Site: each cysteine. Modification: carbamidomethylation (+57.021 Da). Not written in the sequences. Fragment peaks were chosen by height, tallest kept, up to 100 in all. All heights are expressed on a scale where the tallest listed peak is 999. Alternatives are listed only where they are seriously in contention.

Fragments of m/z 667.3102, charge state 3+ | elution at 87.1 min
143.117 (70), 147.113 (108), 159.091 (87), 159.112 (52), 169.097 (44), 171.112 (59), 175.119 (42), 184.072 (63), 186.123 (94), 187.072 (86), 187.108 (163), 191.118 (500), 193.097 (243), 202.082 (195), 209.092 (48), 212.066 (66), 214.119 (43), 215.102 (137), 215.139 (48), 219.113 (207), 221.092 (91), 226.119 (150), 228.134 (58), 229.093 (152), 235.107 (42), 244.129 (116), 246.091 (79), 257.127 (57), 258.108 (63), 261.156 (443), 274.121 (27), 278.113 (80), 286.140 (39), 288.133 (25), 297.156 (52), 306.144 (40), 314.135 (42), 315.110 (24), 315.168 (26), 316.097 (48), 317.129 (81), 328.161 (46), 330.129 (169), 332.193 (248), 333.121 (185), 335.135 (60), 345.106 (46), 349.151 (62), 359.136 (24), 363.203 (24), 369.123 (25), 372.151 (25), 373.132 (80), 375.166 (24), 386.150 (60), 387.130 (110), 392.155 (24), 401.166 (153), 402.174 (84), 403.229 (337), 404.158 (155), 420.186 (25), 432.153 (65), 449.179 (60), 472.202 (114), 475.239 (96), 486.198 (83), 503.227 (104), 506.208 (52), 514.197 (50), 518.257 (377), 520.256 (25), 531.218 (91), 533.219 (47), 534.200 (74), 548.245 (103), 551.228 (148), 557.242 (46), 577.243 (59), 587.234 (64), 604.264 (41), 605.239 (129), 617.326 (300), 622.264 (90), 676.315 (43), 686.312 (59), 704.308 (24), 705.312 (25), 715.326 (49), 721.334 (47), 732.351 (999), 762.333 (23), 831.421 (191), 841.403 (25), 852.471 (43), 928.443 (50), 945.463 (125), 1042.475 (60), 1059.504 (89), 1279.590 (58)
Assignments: y1 = 147.113, y2 = 261.156, y3 = 332.193, y4 = 403.229, y5 = 518.257, y6 = 617.326, y7 = 732.351, y8 = 831.421, y9 = 945.463, y10 = 1059.504, y12 = 1279.590, b2 = 219.113, b3 = 306.144, b4 = 420.186, b5 = 551.228, b6 = 622.264, b7 = 721.334, y2-NH3 = 244.129, y3-NH3 = 315.168, y7-NH3 = 715.326, y9-NH3 = 928.443, y10-NH3 = 1042.475, b3-H2O = 288.133, b4-H2O = 402.174, b5-H2O = 533.219, b5-NH3 = 534.200, b6-NH3 = 605.239, b7-NH3 = 704.308, a2 = 191.118, internal AV-CO = 143.117, internal AV = 171.112, internal SN-H2O = 184.072, internal NV-CO = 186.123, internal DA = 187.072, internal VD-CO = 187.108, internal GY-CO = 193.097, internal SN = 202.082, internal NV = 214.119, internal VD = 215.102, internal GY = 221.092, internal AVG = 228.134, internal NN = 229.093, internal FS = 235.107, internal NM = 246.091, internal AAN = 257.127, internal DAA = 258.108, internal YN = 278.113, internal VDA = 286.140, internal SNM-H2O = 315.110, internal NMA = 317.129, internal NNV = 328.161, internal DVD = 330.129, internal SNM = 333.121, internal GYN = 335.135, internal FSN = 349.151, internal DAAN = 372.151, internal YNN = 392.155, internal DVDA = 401.166, internal SNMA = 404.158, internal GYNN = 449.179
First choice: AFSNMAVGYNNVDVDAANK
Estimated probability: 99%
Chemical formula: C85H130N24O30S
Precursor mass error: -0.9 ppm
Matched intensity: 77%
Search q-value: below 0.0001
Observed mass: 1998.909 Da
Residues whose order the peaks leave open: A1-F2, G8-Y9

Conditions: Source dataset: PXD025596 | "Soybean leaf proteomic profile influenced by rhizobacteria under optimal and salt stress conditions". Taxon: Glycine max. Protein cleavage by trypsin. The instrument was Q Exactive HF.